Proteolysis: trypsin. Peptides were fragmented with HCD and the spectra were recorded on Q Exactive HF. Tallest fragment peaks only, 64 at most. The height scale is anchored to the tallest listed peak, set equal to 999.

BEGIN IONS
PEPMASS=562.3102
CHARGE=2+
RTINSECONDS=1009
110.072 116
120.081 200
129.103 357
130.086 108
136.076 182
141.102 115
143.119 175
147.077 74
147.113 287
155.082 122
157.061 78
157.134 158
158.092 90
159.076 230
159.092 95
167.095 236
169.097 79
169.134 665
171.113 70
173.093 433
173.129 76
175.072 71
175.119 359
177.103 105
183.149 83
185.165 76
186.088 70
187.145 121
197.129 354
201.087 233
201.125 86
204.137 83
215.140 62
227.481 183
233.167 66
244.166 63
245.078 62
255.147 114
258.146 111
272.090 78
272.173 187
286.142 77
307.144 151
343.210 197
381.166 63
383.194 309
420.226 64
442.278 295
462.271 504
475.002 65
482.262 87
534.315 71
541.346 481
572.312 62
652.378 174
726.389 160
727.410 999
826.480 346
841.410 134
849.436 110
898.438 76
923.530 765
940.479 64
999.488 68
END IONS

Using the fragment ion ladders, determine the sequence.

The precursor at m/z 562.3102 with charge 2+ has a neutral mass of 1122.606 Da.

y fragments, read from the C-terminus, starting with one water and one proton (19.018):
y1 175.119: +156.101 = R
y2 272.173: +97.054 = P
y3 343.210: +71.037 = A
y4 442.278: +99.068 = V
y5 541.346: +99.068 = V
y6 727.410: +186.064 = E(+57.02)
y7 826.480: +99.070 = V
y8 923.530: +97.050 = P
The whole peptide (MH+) lies 200.08 above the last y ion, matching maybe A + E; order not shown

Together the steps give [200.08]PVE[+57.0215]VVAPR, with each open stretch written as its mass.

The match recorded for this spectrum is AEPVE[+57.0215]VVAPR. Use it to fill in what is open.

Gap 200.08 -> AE (200.080)
Its calculated mass is 1122.603 Da, and the precursor gives 1122.606.

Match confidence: fairly high
Annotated peaks: 141.102: internal AP-CO | 143.119: internal VA-CO | 158.092: y1-NH3 | 169.097: internal AP | 169.134: internal PV-CO | 171.113: internal VA | 173.093: a2 | 175.119: y1 | 197.129: internal PV | 201.087: b2 | 255.147: y2-NH3 | 258.146: internal VE[+57.0215]-CO | 272.173: y2 | 286.142: internal VE[+57.0215] | 343.210: y3 | 383.194: internal PVE[+57.0215] | 442.278: y4 | 462.271: y8^2 | 482.262: internal PVE[+57.0215]V | 541.346: y5 | 727.410: y6 | 826.480: y7 | 923.530: y8